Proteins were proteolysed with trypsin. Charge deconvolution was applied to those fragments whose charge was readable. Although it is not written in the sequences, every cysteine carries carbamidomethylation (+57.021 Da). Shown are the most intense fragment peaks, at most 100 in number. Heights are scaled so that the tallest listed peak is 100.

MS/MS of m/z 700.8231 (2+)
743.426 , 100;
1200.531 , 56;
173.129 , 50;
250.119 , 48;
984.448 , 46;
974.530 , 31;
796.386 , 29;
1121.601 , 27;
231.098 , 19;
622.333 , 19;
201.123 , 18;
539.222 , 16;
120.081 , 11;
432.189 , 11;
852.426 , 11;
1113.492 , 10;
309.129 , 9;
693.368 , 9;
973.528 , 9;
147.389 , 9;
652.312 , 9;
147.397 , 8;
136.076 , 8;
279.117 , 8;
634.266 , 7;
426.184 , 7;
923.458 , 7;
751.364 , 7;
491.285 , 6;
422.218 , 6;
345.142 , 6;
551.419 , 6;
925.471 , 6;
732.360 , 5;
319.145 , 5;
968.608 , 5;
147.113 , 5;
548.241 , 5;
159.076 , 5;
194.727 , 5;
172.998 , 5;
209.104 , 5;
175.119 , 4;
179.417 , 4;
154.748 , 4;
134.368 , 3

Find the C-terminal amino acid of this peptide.
The residue is lysine (K).

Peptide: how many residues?
Peptide length = 14 residues.

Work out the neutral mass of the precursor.
1399.632 Da, calculated as (m/z − 1.00728) × 2.

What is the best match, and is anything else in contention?
SLSEGMSSMASSVK
Assignment confidence: 0.99
Not ruled out: -

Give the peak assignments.
147.113 y1+
491.285 y5+
622.333 y6+
796.386 y8+
984.448 y10+
1113.492 y11+
1200.531 y12+
201.123 b2+
548.241 y11-H2O++
173.129 a2+

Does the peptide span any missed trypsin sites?
Zero.

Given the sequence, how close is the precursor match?
Calculated m/z 700.8234 implies an error of -0.5 ppm.

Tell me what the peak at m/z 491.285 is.
That peak, m/z 491.285, is y5+: the last 5 residues (ASSVK), charge 1+.

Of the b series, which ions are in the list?
b2.